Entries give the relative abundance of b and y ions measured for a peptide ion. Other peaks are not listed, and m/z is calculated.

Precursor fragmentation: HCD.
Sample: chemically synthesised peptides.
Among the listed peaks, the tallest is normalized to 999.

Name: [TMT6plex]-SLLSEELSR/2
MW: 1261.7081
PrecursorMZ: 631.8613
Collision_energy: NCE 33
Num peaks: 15
175.119 999 y1
262.151 110 y2
317.202 619 b1
375.235 809 y3
430.286 509 b2
504.278 539 y4
543.370 500 b3
630.402 320 b4
720.352 300 y6
759.445 629 b5
833.436 260 y7
888.488 929 b6
946.520 220 y8
1001.572 230 b7
1088.604 210 b8

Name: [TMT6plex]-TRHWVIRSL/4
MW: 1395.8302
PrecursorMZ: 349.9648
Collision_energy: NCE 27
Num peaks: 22
110.071 200 H immonium
132.102 20 y1
208.797 50 b3 3+
219.134 20 y2
244.163 120 b2 2+
244.663 30 y4 2+
270.824 160 b4 3+
303.847 10 b5 3+
304.180 80 y7 3+
312.693 829 b3 2+
375.235 480 y3
393.575 90 b7 3+
405.732 579 b4 2+
422.586 20 b8 3+
455.266 180 b5 2+
455.767 70 y7 2+
487.319 210 b2
488.319 999 y4
511.809 10 b6 2+
587.388 220 y5
624.378 30 b3
773.467 20 y6

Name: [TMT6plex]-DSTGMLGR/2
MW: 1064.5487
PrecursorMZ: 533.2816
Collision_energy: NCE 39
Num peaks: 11
175.119 66 y1
232.140 11 y2
345.197 36 b1
432.229 11 b2
476.265 4 y4
533.277 999 b3
590.298 66 b4
634.334 9 y6
721.366 135 y7
834.423 22 b6
891.444 16 b7

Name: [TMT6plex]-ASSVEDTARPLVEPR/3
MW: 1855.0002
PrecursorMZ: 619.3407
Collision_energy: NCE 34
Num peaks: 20
175.119 110 y1
272.172 999 y2
301.207 40 b1
355.713 20 y6 2+
388.239 20 b2
469.283 10 y8 2+
475.271 40 b3
500.283 20 y4
519.806 250 y9 2+
573.801 100 b9 2+
577.320 50 y10 2+
678.870 30 b11 2+
703.382 50 b5
710.420 130 y6
728.404 80 b12 2+
778.407 30 y14 2+
792.925 529 b13 2+
818.409 140 b6
841.452 20 b14 2+
919.457 10 b7